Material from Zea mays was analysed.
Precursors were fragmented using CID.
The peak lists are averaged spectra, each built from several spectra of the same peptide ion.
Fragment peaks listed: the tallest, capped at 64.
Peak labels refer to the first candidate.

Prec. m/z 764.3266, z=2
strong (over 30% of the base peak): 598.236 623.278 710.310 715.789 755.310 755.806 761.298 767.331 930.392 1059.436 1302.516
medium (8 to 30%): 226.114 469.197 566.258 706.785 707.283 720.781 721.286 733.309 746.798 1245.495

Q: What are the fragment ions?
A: y6 = 566.258; y7 +G = 623.278; y8 +S = 710.310; y9 +G = 767.331; y10 +Y = 930.392; y11 +E = 1059.436; y13 +GE = 1245.495; y14 +G = 1302.516; y15 2+ +Q = 715.789; b2 +PQ = 226.114; b5 +GGE = 469.197; b6 +E = 598.236; b7 +Y = 761.298; y15-H2O 2+ = 706.785; y15-NH3 2+ = 707.283; a7 = 733.309; precursor-H2O 2+ = 755.310; precursor-NH3 2+ = 755.806

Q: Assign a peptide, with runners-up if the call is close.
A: PQGGEEYGSGGGGYGR (confidence 99%)